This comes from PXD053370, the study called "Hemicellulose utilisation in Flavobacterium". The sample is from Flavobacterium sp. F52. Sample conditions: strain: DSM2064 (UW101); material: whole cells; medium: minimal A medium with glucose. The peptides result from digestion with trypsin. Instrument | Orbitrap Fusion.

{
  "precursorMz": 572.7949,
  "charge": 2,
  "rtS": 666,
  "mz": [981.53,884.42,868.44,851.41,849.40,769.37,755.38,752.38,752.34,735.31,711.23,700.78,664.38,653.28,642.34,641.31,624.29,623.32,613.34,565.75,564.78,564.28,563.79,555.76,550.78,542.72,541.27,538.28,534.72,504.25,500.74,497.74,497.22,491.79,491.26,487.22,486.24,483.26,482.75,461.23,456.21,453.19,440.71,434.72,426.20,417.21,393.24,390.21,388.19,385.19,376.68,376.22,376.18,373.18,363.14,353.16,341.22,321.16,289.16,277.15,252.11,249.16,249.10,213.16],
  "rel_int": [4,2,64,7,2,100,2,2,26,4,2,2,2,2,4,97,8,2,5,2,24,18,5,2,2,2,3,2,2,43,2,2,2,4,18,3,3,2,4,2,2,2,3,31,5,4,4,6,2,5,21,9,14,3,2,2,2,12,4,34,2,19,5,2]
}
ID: YLVQHNTNR
Posterior probability: 99%
Formula: C49H77N17O15; Calculated mass: 1143.5785 Da; Intensity explained: 84%; Precursor neutral mass: 1143.575 Da
Matched peaks: 289.16 -> y2, 390.21 -> y3, 504.25 -> y4, 641.31 -> y5, 321.16 -> y5^2, 769.37 -> y6, 385.19 -> y6^2, 868.44 -> y7, 434.72 -> y7^2, 491.26 -> y8^2, 277.15 -> b2, 376.22 -> b3, 755.38 -> b6, 373.18 -> y3-NH3, 486.24 -> y4-H2O, 487.22 -> y4-NH3, 624.29 -> y5-NH3, 752.34 -> y6-NH3, 376.18 -> y6-H2O^2, 851.41 -> y7-NH3, 426.20 -> y7-NH3^2, 482.75 -> y8-NH3^2, 623.32 -> b5-H2O, 249.16 -> a2, 563.79 -> parent-H2O^2, 564.28 -> parent-NH3^2, 213.16 -> int LV, 252.11 -> int HN, 341.22 -> int LVQ, 564.78 -> parent-NH3^2 M+1